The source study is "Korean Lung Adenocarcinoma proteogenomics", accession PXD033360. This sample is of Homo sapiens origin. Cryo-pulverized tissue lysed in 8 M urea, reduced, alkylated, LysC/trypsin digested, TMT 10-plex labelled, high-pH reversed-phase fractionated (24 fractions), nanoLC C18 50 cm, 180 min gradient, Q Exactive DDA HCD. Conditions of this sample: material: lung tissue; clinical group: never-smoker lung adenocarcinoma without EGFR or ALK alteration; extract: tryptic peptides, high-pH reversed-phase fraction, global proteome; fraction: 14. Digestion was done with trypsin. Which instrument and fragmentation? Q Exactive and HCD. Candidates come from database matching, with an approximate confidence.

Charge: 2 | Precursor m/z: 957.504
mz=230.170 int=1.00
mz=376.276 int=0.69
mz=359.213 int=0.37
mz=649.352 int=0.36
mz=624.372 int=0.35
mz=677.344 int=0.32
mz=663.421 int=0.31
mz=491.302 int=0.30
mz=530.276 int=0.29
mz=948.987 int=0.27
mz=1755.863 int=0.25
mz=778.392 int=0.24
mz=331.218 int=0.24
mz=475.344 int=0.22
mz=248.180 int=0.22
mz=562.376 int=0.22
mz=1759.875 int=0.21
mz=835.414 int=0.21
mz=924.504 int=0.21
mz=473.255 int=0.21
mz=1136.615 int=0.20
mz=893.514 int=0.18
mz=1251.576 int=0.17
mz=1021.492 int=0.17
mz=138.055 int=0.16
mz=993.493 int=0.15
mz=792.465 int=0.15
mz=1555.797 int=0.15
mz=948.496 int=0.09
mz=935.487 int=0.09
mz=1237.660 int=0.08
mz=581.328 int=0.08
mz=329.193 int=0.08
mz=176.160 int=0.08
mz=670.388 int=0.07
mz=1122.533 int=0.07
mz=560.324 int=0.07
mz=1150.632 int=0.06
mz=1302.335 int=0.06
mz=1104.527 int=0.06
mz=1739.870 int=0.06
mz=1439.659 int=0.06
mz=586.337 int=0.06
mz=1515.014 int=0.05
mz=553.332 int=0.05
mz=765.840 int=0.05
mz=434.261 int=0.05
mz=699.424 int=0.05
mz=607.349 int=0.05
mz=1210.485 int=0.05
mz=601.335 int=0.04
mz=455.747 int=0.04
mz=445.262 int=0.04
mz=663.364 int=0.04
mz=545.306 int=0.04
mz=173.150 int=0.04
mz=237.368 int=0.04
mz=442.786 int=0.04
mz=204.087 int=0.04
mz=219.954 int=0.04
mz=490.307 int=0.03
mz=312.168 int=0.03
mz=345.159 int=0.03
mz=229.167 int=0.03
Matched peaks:
mz,ion
230.170,cleaved tag
331.218,a1+
359.213,b1+
376.276,y1+
445.262,a2+
473.255,b2+
475.344,y2+
530.276,b3+
562.376,y3+
649.352,a4+
663.421,y4+
677.344,b4+
778.392,b5+
792.465,y5+
835.414,b6+
893.514,y6+
948.496,precursor-H2O++
948.987,precursor-NH3++
993.493,a7+
1021.492,b7+
1104.527,b8-H2O+
1122.533,b8+
1136.615,y8+
1237.660,y9+
1251.576,b9+
1439.659,b11+
1555.797,y12+
Leading candidate: [+229.1629]-ENGFTGWTETSVK[+229.1629], probability 0.99
Chemical formula: C80[13C]8H134N18[15N]2O27
Monoisotopic mass: 1912.9936 Da
Share of listed intensity explained: 67%
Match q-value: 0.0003
From protein: Ras-related protein Rab-7L1 (RAB29, O14966)
Taxon: Homo sapiens
Precursor neutral mass: 1912.993 Da
Residues whose order the peaks leave open: none